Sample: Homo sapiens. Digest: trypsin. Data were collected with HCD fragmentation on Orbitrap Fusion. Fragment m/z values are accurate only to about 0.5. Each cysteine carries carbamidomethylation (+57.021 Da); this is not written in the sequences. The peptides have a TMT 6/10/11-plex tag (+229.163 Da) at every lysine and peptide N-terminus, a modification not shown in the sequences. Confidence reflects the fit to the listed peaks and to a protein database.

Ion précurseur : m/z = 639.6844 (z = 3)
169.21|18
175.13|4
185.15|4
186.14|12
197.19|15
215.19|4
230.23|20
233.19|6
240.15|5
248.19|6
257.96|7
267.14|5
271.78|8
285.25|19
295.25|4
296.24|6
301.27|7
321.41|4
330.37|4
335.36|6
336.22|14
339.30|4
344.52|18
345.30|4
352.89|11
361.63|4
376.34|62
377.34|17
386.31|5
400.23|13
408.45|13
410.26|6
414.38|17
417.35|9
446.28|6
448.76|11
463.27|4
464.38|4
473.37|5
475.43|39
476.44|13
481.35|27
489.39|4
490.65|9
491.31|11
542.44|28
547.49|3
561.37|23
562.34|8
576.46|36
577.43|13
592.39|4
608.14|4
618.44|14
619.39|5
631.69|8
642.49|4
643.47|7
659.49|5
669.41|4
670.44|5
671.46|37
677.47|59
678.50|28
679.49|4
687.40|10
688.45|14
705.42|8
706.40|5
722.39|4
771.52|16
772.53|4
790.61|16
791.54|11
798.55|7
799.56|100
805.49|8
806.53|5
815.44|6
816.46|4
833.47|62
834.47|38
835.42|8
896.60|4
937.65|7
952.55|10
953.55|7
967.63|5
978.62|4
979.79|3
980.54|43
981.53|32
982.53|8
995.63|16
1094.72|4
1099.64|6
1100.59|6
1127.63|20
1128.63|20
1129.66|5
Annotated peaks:
- y1, 376.34
- y3, 576.46
- y4, 705.42
- b4, 677.47
- b10++, 671.46
- y4-H2O, 687.40
- y4-NH3, 688.45
- b4-H2O, 659.49
- b7-H2O, 980.54
- y3 iso1, 577.43
- b4 iso1, 678.50
- b7-H2O iso1, 981.53
Likeliest peptide: FVNSTGYLTEAEK
Posterior probability: 0.99
Mods: only the fixed ones | Calculated monoisotopic mass: 1916.0297 Da | Error: +0.9 ppm | Share of listed intensity explained: 26% | Backbone bonds with an ion: 4 of 12 | Stretches of unproven order: F1-S4, T5-T9, A11-E12